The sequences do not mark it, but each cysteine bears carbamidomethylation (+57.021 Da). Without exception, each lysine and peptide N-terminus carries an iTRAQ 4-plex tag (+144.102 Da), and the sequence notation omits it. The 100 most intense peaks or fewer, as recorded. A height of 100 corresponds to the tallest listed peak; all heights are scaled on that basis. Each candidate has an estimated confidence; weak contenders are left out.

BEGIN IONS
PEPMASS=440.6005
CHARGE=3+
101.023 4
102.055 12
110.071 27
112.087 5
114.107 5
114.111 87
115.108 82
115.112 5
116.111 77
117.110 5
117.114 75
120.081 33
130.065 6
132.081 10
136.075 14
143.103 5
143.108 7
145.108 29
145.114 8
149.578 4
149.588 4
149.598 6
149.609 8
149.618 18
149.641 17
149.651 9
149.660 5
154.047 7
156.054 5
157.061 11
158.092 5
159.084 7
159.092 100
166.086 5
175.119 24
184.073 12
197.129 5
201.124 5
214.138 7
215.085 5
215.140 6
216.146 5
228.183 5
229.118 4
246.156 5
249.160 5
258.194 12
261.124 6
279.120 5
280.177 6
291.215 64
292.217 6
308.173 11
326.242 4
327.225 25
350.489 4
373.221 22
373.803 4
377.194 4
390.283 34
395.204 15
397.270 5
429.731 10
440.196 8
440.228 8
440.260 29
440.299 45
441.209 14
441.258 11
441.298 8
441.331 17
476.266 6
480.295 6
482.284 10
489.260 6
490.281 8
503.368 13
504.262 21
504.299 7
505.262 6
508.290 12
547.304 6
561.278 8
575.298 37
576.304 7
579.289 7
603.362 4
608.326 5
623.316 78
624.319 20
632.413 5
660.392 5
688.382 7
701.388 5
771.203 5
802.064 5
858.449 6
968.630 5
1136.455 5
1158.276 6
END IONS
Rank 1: IDMALELVK (99%)
Modified residues: only the fixed ones | Elemental formula: C54[13C]6H106N12[15N]2O16S | Calculated monoisotopic mass: 1318.7774 Da | Explained intensity: 42% | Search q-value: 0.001 | Protein: Dynein axonemal intermediate chain 3 (Dnai3, B2RY71) | Protein positions: 865-873 | Precursor neutral mass: 1318.780 Da
Ion assignments:
ion	m/z
y(1)	291.215
y(2)	390.283
y(3)	503.368
y(4)	632.413
b(1)	258.194
b(2)	373.221
b(3)	504.262
b(4)	575.298
b(5)	688.382
a(3)	476.266
a(4)	547.304
precursor(2+)	660.392
immonium E	102.055
tag ion	145.108
tag reporter	114.107
tag reporter	114.111
tag reporter	115.108
tag reporter	115.112
tag reporter	116.111
tag reporter	117.110
tag reporter	117.114
y(1) M+1	292.217
b(3) M+1	505.262
b(4) M+1	576.304

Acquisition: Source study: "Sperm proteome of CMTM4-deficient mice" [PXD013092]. Derived from Mus musculus. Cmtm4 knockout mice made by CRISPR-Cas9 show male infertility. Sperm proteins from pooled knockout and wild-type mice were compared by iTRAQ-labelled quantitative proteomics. The sample: material: sperm; itraq mix: Cmtm4 knockout and wild type. The peptides come from proteins digested with trypsin. For these measurements the instrument was Q Exactive.